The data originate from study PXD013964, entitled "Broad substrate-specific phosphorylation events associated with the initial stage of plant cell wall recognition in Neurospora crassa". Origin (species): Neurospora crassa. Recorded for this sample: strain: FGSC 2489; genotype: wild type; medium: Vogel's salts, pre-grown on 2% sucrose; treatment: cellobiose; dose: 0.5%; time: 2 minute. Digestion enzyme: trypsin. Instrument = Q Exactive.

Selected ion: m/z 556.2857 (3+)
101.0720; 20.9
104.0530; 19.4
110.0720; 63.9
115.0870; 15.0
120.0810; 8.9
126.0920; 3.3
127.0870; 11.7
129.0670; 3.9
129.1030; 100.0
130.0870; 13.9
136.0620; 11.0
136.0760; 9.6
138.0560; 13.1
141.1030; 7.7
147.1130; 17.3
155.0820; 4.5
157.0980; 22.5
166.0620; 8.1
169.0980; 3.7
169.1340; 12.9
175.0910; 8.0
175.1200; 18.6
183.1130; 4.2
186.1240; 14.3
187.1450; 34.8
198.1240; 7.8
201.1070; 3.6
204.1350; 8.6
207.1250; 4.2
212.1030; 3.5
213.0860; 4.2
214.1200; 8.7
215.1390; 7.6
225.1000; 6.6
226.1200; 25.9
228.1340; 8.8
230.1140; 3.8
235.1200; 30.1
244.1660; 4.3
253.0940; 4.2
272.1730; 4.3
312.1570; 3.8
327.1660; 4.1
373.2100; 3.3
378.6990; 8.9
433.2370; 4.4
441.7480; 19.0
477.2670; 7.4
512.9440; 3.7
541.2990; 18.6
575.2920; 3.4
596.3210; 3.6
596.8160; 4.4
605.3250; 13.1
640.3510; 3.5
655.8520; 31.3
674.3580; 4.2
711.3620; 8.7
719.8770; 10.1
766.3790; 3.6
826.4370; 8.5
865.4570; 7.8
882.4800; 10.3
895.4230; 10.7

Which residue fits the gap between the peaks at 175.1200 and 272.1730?
Here the gap is 97.0530, a match for proline (P) with its residue mass of 97.0528.

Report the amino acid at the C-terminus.
Arginine, i.e. R.

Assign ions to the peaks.
m/z 175.1200: y1
m/z 272.1730: y2
m/z 882.4800: y8
m/z 441.7480: y8++
m/z 477.2670: y9++
m/z 541.2990: y11++
m/z 605.3250: y12++
m/z 655.8520: y13++
m/z 719.8770: y14++
m/z 640.3510: y6-NH3
m/z 865.4570: y8-NH3
m/z 433.2370: y8-NH3++
m/z 596.3210: y12-H2O++
m/z 596.8160: y12-NH3++
m/z 711.3620: y14-NH3++
m/z 201.1070: a2
m/z 212.1030: internal ASA-H2O
m/z 230.1140: internal ASA
m/z 327.1660: internal PQT
m/z 101.0720: imm Q
m/z 104.0530: imm M

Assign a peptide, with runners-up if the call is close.
  MPQTQGAAPQASARPR (confidence 99%)

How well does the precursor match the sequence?
The calculated m/z equals 556.2863; accordingly, the error equals -1.0 ppm.

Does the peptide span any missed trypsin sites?
No, none.

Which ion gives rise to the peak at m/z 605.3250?
That peak, m/z 605.3250, is y12++: the last 12 residues (QGAAPQASARPR), charge 2+.

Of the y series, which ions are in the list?
y1, y2, y8, y9, y11, y12, y13 and y14.